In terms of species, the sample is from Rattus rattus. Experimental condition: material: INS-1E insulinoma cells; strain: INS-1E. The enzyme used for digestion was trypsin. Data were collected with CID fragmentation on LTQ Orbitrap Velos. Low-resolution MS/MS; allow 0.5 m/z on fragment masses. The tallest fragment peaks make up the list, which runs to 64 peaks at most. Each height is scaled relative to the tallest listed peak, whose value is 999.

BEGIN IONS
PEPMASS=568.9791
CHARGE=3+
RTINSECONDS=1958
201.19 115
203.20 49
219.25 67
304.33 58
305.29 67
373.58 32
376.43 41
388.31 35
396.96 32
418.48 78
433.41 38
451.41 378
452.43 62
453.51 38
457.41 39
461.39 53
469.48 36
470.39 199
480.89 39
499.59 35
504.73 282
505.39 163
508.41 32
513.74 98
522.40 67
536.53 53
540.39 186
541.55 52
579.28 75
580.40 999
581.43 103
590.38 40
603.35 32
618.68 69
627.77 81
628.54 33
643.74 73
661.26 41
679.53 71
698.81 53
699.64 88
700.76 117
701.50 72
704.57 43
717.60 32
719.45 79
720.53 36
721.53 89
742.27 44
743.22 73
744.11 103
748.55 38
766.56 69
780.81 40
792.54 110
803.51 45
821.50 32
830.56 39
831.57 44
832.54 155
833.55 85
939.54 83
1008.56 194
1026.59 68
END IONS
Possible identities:
1. [+304.2054]-SLSEAM[+15.9949]SVEK[+304.2054], very high
Modifications: an iTRAQ 8-plex tag on the N-terminus, oxidation on M6 and an iTRAQ 8-plex tag on K10; Elemental formula: C58[13C]14H125N17[15N]2O25S; Bonds covered: 7 of 9; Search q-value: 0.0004; From protein: Parafibromin (Cdc73, F2Z3T0); Location: 172-181; Precursor neutral mass: 1703.915 Da
What each peak is: y1-H2O (433.41) | y1 (451.41) | y1 isotope (452.43) | y5^2 (457.41) | b6^2 (470.39) | b7-H2O^2 (504.73) | b2 (505.39) | b7^2 (513.74) | y2 (580.40) | y2 isotope (581.43) | b9^2 (627.77) | y3 (679.53) | b4 (721.53) | y4-H2O (748.55) | y4 (766.56) | b5 (792.54) | b6 (939.54) | b7-H2O (1008.56) | b7 (1026.59)